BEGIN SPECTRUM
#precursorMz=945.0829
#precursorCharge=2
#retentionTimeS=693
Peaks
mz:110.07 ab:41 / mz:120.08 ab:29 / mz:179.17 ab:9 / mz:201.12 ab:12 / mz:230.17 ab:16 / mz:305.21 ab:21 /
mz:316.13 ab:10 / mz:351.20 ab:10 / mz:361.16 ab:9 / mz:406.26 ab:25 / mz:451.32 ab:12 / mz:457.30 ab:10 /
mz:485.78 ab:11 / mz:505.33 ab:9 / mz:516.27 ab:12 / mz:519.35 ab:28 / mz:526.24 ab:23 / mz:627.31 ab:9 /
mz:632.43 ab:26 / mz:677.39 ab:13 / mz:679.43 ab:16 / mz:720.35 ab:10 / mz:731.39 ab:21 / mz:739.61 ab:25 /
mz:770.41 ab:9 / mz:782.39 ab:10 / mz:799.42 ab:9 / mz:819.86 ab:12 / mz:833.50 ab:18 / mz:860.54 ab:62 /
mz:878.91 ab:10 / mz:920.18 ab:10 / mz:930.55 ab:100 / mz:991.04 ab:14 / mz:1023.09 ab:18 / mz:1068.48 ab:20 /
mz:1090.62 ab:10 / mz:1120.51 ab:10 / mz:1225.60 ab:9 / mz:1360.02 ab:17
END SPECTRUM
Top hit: (tmtpro)-TLILDVPPGVEK(tmtpro) [confident]
Modified residues: a TMTpro tag on the N-terminus and a TMTpro tag on K12; Precursor mass error: -1.0 ppm; Intensity explained: 44%; Bond coverage: 8 of 11; Source protein: Receptor-type tyrosine-protein phosphatase C (PTPRC, P08575); Location: 294-305; Measured neutral mass: 1888.151 Da
Peak annotations: 305.21 tag ion, 351.20 int(VPPG), 406.26 b1, 451.32 y1, 519.35 b2, 632.43 b3, 677.39 y10-NH3(2+), 679.43 y3, 833.50 y5, 860.54 b5, 930.55 y6

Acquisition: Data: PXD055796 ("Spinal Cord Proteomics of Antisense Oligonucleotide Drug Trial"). The analysed material came from Homo sapiens. Recorded for this sample: run type: fraction series; material: spinal cord tissue; extract: high-pH reversed-phase peptide fraction; fraction: 05. Digestion was done with trypsin. Data were collected with HCD fragmentation on Orbitrap Astral.